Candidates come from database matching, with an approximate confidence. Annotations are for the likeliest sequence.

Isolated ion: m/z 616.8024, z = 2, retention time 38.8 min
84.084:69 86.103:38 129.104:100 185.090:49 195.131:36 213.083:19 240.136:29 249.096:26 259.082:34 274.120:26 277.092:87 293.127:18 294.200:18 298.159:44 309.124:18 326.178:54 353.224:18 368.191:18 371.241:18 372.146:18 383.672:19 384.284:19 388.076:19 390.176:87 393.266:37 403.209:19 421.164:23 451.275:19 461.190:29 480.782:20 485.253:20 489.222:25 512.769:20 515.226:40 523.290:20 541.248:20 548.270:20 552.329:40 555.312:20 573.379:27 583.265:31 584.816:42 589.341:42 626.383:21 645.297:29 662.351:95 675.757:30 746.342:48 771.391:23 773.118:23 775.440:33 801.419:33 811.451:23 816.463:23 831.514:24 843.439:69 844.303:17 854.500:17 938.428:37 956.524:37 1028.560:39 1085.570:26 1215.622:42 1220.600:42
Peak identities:
b2: 277.092
b3: 390.176
y6: 843.439
b3-CH4SO: 326.178
y7: 956.524
b2-H2O: 259.082
y8: 1085.570
a2: 249.096
Peptide: M(+15.99)EIYQEKLY (0.99)
PTMs: oxidation on M1
Elemental formula: C56H85N11O18S
Monoisotopic mass: 1231.5795 Da
Share of listed intensity explained: 20%
Bond coverage: 3 of 8
Protein match: Stalled ribosome sensor GCN1 (GCN1, Q92616)
Location: 1202-1210
Species: Homo sapiens
Precursor neutral mass: 1231.590 Da
Order not shown by the fragments: Y4-Y9

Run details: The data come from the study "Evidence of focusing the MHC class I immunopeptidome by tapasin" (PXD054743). Organism: Homo sapiens. Which protease was used? None; the peptides were measured undigested. Instrument used: TripleTOF 5600.